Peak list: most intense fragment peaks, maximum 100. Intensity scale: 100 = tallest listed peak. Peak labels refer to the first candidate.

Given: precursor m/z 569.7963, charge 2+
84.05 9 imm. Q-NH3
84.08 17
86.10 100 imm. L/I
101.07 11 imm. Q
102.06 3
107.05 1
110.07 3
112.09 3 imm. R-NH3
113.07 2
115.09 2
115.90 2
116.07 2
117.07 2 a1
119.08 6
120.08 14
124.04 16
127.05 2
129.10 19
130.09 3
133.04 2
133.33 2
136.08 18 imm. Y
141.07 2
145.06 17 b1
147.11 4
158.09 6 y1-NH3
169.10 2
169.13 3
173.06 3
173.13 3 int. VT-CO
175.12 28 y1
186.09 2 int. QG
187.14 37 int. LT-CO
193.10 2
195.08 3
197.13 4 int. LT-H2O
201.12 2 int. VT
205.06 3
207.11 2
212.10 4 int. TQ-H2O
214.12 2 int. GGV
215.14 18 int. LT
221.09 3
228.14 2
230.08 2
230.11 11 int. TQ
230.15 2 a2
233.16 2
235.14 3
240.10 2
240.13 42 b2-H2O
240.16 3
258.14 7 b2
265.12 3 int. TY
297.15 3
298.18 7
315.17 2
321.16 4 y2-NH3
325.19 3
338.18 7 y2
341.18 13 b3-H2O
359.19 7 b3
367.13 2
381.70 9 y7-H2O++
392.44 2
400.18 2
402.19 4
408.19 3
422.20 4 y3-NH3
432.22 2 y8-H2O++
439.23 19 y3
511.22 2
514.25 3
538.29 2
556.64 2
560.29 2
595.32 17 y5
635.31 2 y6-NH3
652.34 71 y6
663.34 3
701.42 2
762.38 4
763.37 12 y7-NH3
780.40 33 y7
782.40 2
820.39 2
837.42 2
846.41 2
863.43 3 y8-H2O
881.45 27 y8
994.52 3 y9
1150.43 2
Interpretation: [+43.0058]-TLTQGGVTYR
Assignment confidence: almost certain
PTMs: carbamylation on the N-terminus
Molecular formula: C48H79N15O17
Calculated mass: 1137.5778 Da
Precursor mass error: +0.2 ppm
Precursor neutral mass: 1137.578 Da
Stretches of unproven order: G6-V7

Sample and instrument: Sample origin: Homo sapiens. Experimental condition: material: lung tissue; clinical group: lung squamous cell carcinoma tumor; method: label-free LC-MS/MS, Q Exactive, basic reversed-phase fractionation; fraction: bRPLC fraction 07. Digestion: trypsin. Which fragmentation method? HCD.